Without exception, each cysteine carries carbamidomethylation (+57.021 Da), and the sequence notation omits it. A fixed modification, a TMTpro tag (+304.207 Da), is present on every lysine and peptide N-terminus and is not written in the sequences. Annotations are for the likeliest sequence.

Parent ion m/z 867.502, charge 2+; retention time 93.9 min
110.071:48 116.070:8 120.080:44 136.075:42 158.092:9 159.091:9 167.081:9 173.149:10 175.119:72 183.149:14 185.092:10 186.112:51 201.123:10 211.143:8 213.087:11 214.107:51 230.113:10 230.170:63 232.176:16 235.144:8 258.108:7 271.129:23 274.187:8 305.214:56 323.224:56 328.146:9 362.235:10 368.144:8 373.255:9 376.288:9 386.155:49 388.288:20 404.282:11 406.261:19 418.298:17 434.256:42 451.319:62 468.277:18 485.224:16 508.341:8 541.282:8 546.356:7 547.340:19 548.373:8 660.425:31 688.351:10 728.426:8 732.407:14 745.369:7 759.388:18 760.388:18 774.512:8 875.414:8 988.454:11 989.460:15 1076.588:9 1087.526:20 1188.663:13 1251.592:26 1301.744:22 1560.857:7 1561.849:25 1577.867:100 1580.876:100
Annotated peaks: 158.09 is y1-NH3 | 175.12 is y1 | 274.19 is y2 | 305.21 is cleaved tag | 373.26 is y3 | 406.26 is a1 | 434.26 is b1 | 547.34 is b2 | 660.43 is b3
Proposed peptide: ELLITETQEVVR [probable, 90%]
Mods: only the fixed ones
Monoisotopic mass: 1732.9896 Da
Explained intensity: 18%
Backbone bonds with an ion: 6 of 11
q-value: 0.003
Organism: Mus musculus
Neutral mass: 1732.989 Da
Order not shown by the fragments: I4-E9

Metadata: The material is from Mus musculus. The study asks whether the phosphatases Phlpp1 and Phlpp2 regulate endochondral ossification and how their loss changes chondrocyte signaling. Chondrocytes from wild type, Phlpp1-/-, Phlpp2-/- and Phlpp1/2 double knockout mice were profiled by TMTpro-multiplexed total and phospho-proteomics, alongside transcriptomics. The sample: material: chondrocytes; extract: total protein (unenriched); fraction: 09. Digestion of the proteins employed trypsin. Instrument used: Orbitrap Fusion Lumos.